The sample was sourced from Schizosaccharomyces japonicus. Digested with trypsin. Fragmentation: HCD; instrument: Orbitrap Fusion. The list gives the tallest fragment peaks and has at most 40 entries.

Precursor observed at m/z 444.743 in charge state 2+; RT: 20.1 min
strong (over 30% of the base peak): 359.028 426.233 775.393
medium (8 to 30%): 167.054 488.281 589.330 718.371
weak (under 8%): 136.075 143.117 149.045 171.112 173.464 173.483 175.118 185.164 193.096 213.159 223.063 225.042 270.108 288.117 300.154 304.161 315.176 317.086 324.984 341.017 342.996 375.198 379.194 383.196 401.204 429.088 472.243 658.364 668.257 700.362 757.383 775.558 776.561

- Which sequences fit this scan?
  #1 IGETLAER	0.99

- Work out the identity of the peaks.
  143.117  a2
171.112  b2
175.118  y1
270.108  internal GET-H2O
288.117  internal GET
300.154  b3
304.161  y2
375.198  y3
379.194  y7-H2O^2
383.196  b4-H2O
401.204  b4
488.281  y4
589.330  y5
700.362  y6-H2O
718.371  y6
757.383  y7-H2O
775.393  y7

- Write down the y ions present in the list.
  y1, y2, y3, y4, y5, y6 and y7.

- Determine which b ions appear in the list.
  b2, b3 and b4.

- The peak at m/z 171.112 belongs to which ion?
  What appears at m/z 171.112 is b2, namely the first 2 residues (IG), charge 1+.